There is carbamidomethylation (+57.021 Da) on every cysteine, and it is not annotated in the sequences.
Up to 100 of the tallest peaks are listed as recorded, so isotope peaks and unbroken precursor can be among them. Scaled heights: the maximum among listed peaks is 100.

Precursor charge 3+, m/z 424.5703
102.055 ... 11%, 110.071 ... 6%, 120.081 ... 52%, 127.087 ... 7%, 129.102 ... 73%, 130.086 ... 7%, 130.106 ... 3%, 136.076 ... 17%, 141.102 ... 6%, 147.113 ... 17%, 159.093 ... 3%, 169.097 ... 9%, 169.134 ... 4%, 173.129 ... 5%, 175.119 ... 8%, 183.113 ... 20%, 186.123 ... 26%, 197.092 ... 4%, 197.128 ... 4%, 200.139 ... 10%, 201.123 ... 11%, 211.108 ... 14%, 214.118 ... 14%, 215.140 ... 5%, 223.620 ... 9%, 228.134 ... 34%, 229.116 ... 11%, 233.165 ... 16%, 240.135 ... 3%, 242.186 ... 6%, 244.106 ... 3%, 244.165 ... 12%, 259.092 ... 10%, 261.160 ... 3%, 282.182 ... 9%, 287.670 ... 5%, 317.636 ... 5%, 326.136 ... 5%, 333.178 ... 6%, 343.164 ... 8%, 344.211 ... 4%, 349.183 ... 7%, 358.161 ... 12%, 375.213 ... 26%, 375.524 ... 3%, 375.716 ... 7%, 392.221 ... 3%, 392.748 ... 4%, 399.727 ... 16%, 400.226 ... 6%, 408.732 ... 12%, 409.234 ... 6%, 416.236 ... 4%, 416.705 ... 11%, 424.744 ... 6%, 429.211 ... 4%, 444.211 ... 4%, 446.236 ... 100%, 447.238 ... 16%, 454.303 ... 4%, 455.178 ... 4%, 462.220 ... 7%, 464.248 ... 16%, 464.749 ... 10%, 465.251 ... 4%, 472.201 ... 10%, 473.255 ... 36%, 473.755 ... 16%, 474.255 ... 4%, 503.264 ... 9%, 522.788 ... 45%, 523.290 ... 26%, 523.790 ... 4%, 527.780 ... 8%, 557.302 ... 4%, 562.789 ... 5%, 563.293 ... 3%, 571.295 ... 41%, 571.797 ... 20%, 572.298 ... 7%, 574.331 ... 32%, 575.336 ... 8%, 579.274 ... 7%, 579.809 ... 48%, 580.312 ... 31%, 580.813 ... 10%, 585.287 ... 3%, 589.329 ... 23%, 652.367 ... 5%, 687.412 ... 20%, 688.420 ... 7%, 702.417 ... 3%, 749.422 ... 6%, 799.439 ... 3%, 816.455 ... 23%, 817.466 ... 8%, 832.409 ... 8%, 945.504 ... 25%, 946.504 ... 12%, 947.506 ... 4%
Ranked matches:
1. LNVEEIKPSSR	0.99
Mods: none; Calculated mass: 1270.6881 Da; Precursor mass error: +0.8 ppm; Cleavages seen: 9 of 10; Measured neutral mass: 1270.689 Da; Residues whose order the peaks leave open: none
What each peak is: y1 at 175.119, y3 at 349.183, y4 at 446.236, y4 2+ at 223.620, y5 at 574.331, y5 2+ at 287.670, y6 at 687.412, y6 2+ at 344.211, y7 at 816.455, y7 2+ at 408.732, y8 at 945.504, y8 2+ at 473.255, y9 2+ at 522.788, y10 2+ at 579.809, b2 at 228.134, b5 at 585.287, y4-NH3 at 429.211, y5-NH3 at 557.302, y7-H2O 2+ at 399.727, y8-H2O 2+ at 464.248, y10-NH3 2+ at 571.295, b2-NH3 at 211.108, a2 at 200.139, internal-NV-CO at 186.123, internal-NV at 214.118, internal-IK at 242.186, internal-EE at 259.092, internal-NVE at 343.164, internal-VEE at 358.161, internal-NVEE at 472.201, immonium E at 102.055, y7-H2O 2+ 13C at 400.226, y7 2+ 13C at 409.234, y4 13C at 447.238, y8-H2O 2+ 13C at 464.749, y8-H2O 2+ 13C2 at 465.251, y8 2+ 13C at 473.755, y8 2+ 13C2 at 474.255, y9 2+ 13C at 523.290, y9 2+ 13C2 at 523.790, y10-NH3 2+ 13C at 571.797, y10-NH3 2+ 13C2 at 572.298, y5 13C at 575.336, y10 2+ 13C at 580.312, y10 2+ 13C2 at 580.813, y6 13C at 688.420, y7 13C at 817.466, y8 13C at 946.504, y8 13C2 at 947.506

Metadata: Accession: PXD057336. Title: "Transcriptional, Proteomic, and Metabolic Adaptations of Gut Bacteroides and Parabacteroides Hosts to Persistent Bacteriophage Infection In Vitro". The peptides result from digestion with trypsin. Instrument = Orbitrap Exploris 480; fragmentation = HCD.